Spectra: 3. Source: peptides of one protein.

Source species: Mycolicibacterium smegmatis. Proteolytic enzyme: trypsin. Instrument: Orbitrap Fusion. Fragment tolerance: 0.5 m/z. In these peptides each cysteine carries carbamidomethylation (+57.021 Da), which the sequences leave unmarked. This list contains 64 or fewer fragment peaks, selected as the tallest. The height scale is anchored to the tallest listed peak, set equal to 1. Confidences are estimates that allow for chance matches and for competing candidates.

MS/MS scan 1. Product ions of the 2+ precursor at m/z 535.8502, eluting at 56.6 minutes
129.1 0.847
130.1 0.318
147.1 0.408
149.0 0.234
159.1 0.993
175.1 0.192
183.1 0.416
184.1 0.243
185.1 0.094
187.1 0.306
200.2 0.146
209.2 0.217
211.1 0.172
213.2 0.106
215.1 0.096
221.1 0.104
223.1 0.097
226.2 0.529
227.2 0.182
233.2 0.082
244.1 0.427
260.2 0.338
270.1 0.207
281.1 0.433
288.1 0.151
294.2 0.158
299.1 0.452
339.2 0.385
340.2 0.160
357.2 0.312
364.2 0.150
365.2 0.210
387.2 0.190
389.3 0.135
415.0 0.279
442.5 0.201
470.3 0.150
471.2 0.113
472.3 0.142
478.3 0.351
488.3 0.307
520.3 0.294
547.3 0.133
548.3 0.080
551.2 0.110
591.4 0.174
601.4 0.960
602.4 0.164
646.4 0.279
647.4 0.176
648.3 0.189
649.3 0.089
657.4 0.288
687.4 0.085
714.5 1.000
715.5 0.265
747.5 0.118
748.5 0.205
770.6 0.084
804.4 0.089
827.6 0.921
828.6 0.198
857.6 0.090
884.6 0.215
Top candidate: DKLILVTLR [high, 99%]
Peak labels:
175.1  y1
226.2  b2-H2O
244.1  b2
288.1  y2
339.2  b3-H2O
357.2  b3
389.3  y3
470.3  b4
478.3  y8²⁺
488.3  y4
601.4  y5
602.4  y5 13C
714.5  y6
715.5  y6 13C
827.6  y7
828.6  y7 13C

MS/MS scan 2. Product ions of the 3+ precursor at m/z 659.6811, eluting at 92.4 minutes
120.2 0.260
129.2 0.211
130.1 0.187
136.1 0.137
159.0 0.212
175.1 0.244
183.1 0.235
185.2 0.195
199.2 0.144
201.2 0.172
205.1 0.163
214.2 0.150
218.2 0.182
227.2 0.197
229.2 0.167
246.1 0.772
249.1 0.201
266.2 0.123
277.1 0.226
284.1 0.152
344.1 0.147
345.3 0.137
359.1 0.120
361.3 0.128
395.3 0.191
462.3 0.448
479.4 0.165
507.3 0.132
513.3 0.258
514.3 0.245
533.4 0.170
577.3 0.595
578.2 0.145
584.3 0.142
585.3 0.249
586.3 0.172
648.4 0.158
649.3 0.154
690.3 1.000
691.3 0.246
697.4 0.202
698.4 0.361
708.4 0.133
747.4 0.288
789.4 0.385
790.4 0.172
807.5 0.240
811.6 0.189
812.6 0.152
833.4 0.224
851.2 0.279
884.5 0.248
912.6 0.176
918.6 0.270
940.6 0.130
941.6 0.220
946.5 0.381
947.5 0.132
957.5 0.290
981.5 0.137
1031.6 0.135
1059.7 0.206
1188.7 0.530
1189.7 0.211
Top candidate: FETIRGELLEVLDTDAR [high, 99%]
Peak labels:
175.1  y1
246.1  y2
249.1  a2
277.1  b2
344.1  y3-NH3
361.3  y3
395.3  y7²⁺
462.3  y4
577.3  y5
578.2  y5 13C
690.3  y6
691.3  y6 13C
789.4  y7
790.4  y7 13C
833.4  b7
851.2  y15²⁺
946.5  b8
947.5  b8 13C
1031.6  y9
1059.7  b9
1188.7  b10
1189.7  b10 13C

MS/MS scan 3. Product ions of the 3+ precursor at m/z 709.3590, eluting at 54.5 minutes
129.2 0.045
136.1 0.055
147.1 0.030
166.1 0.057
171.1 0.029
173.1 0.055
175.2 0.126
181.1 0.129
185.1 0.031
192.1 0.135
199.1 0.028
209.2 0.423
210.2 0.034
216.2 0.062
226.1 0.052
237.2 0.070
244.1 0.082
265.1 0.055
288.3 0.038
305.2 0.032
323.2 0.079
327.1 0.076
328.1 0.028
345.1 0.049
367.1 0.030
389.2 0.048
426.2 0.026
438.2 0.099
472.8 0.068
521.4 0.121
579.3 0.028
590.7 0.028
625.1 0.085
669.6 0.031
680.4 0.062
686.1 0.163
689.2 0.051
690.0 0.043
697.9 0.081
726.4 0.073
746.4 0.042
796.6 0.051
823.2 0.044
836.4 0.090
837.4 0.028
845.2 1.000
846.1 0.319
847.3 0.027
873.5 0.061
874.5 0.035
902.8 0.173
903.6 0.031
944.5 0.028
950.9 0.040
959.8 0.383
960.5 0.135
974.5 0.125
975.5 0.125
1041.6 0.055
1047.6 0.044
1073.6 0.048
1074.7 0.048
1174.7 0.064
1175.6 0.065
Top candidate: AHNDPTLEALGGERFETIR [high, 99%]
Peak labels:
175.2  y1
181.1  a2
192.1  b2-NH3
209.2  b2
288.3  y2
305.2  b3-H2O
323.2  b3
389.2  y3
438.2  b4
625.1  y11²⁺
686.1  y18³⁺
836.4  y15-H2O²⁺ or y15-NH3²⁺
845.2  y15²⁺
902.8  y16²⁺
959.8  y17²⁺

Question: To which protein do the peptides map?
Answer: Prolyl oligopeptidase family protein (MSMEG_0899, A0QQW4).

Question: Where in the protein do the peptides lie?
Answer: AHNDPTLEALGGERFETIR (26-44), FETIRGELLEVLDTDAR (40-56), DKLILVTLR (326-334).

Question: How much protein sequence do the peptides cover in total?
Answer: Coverage 6% (40/671 residues).